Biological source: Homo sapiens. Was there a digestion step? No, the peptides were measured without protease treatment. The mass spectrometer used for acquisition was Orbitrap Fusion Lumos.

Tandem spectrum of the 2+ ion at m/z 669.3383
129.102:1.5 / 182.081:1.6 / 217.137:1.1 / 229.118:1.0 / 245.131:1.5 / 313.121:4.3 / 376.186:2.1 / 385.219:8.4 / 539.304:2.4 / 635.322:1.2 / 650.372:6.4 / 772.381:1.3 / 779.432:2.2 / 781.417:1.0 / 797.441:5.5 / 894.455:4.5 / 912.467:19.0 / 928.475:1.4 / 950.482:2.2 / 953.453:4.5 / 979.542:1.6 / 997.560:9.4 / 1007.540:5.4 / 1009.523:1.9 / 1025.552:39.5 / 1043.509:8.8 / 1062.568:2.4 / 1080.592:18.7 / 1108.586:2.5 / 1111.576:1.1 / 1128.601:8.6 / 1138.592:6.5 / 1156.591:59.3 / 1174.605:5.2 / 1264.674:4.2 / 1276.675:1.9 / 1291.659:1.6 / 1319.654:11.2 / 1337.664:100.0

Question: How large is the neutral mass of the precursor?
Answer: 1336.662 Da, the result of (m/z minus 1.00728) times 2.

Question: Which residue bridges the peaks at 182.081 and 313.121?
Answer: The gap amounts to 131.040; the matching residue is methionine (M) at residue mass 131.040.

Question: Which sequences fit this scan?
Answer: RLDHKFDLMY (confidence 99%)

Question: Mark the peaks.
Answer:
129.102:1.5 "?" / 182.081:1.6 "y1" / 217.137:1.1 "LM-CO internal" / 229.118:1.0 "LD internal" / 245.131:1.5 "LM internal" / 313.121:4.3 "y2" / 376.186:2.1 "FDL internal" / 385.219:8.4 "b3" / 539.304:2.4 "?" / 635.322:1.2 "?" / 650.372:6.4 "b5" / 772.381:1.3 "?" / 779.432:2.2 "b6-H2O" / 781.417:1.0 "?" / 797.441:5.5 "b6" / 894.455:4.5 "b7-H2O" / 912.467:19.0 "b7" / 928.475:1.4 "?" / 950.482:2.2 "?" / 953.453:4.5 "y7" / 979.542:1.6 "?" / 997.560:9.4 "a8" / 1007.540:5.4 "b8-H2O" / 1009.523:1.9 "?" / 1025.552:39.5 "b8" / 1043.509:8.8 "?" / 1062.568:2.4 "?" / 1080.592:18.7 "?" / 1108.586:2.5 "?" / 1111.576:1.1 "?" / 1128.601:8.6 "a9" / 1138.592:6.5 "?" / 1156.591:59.3 "b9" / 1174.605:5.2 "?" / 1264.674:4.2 "?" / 1276.675:1.9 "?" / 1291.659:1.6 "?" / 1319.654:11.2 "?" / 1337.664:100.0 "parent"

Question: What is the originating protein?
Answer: Tubulin alpha chain-like 3 (TUBAL3, A6NHL2), residues 397 to 406 (not unique: other genes encoding it, 6).

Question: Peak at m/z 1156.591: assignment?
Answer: It is b9 at m/z 1156.591: the first 9 residues (RLDHKFDLM), charge 1+.

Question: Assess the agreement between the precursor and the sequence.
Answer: Theoretical m/z 669.3372; mass error +1.7 ppm.

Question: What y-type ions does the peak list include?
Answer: y1, y2 and y7.